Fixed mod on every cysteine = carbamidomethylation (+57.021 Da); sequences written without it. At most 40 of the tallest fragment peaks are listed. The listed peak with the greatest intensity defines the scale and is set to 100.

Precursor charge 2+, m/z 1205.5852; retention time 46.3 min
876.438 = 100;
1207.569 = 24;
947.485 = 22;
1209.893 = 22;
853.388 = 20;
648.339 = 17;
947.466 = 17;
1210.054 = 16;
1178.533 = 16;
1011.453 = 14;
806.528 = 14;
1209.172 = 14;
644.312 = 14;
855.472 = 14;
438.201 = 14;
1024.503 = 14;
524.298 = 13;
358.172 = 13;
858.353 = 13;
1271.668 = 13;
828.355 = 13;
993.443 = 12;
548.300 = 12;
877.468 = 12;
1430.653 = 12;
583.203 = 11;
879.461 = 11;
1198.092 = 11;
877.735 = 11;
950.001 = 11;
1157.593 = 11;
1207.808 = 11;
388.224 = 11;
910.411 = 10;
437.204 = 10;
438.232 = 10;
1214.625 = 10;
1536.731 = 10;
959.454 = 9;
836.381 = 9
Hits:
- YLSSVSSEGTQGGPLAPMTGTIEK (90%)
Modifications: none; Chemical formula: C103H168N26O38S; Monoisotopic mass: 2409.1734 Da; Mass error: -7.3 ppm; Share of listed intensity explained: 37%; Bonds covered: 8 of 23
Assigned peaks: b8 at 853.388; y8 at 876.438; b9 at 910.411; y9 at 947.485; b10-H2O at 993.443; b10 at 1011.453; y11 at 1157.593; b12-H2O at 1178.533; y12 at 1214.625; y13 at 1271.668

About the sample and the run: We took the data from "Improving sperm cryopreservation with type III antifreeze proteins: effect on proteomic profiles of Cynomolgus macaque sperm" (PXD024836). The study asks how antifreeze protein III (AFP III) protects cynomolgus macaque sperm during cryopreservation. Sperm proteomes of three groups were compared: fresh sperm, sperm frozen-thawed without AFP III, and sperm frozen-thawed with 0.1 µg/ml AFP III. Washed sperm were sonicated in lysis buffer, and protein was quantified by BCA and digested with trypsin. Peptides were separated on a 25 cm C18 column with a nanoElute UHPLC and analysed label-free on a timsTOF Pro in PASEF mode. Recorded for this sample: organism: Macaca fascicularis; material: sperm. Protease for the digest: trypsin. Data acquired on timsTOF Pro.